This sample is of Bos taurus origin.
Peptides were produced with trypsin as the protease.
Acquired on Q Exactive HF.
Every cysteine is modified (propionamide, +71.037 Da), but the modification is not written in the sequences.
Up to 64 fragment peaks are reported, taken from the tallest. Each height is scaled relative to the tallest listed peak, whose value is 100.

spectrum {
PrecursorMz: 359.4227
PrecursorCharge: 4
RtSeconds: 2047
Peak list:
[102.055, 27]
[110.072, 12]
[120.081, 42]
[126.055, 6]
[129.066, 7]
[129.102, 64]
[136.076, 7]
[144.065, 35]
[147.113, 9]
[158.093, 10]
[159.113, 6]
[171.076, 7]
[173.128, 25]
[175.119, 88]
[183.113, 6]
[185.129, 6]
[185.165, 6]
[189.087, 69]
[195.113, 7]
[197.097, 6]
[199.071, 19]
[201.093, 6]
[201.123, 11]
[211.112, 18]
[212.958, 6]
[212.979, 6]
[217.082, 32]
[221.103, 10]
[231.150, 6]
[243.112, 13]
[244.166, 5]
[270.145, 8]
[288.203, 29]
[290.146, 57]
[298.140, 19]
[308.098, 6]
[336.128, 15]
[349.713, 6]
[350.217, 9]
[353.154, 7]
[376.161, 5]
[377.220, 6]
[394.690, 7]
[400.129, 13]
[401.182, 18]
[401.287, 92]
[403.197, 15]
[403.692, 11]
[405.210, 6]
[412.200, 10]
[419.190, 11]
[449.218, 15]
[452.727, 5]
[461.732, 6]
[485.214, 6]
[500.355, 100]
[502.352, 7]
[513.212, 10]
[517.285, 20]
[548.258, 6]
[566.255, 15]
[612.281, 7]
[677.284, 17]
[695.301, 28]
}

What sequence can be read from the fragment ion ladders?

The precursor ion at m/z 359.4227 carries charge 4+, so its neutral mass is 1433.662 Da.

The y-ion series, read from the C-terminus, with a start of 19.018 (water plus a proton):
y1 175.119: +156.101 = R
y2 290.146: +115.027 = D
y3 419.190: +129.044 = E
y4 566.255: +147.065 = F
y5 695.301: +129.046 = E
Last y -> MH+ (whole peptide): 739.37 = a gap, not read here

b ladder from the N-terminus, baseline proton = 1.007:
b ion 400.129: +399.122 = a gap, not read here
b ion 513.212: +113.083 = L/I
b ion 612.281: +99.069 = V

From b 612.281, y 695.301 and the neutral mass: 128.09 = K

Sequence with mass gaps: <gap 399.122>LVKEFEDR. L = Leu or Ile.

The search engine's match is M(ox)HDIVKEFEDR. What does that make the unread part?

M(ox)HD accounts for the 399.122 gap (calc. 399.121).
The whole peptide comes to 1433.661 Da, against 1433.662 measured.

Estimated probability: 99%
Assignments: E immonium (102.06), H immonium (110.07), F immonium (120.08), y1-17 (158.09), y1 (175.12), y3-18(2+) (201.09), b2-64 (221.10), y2 (290.15), b3-64 (336.13), b3 (400.13), y3-18 (401.18), y6-18(2+) (403.20), y6-17(2+) (403.69), int KEF (405.21), y6(2+) (412.20), y3 (419.19), y7-18(2+) (452.73), y7(2+) (461.73), a4 (485.21), b4 (513.21), y4 (566.26), b5 (612.28), y5-18 (677.28), y5 (695.30)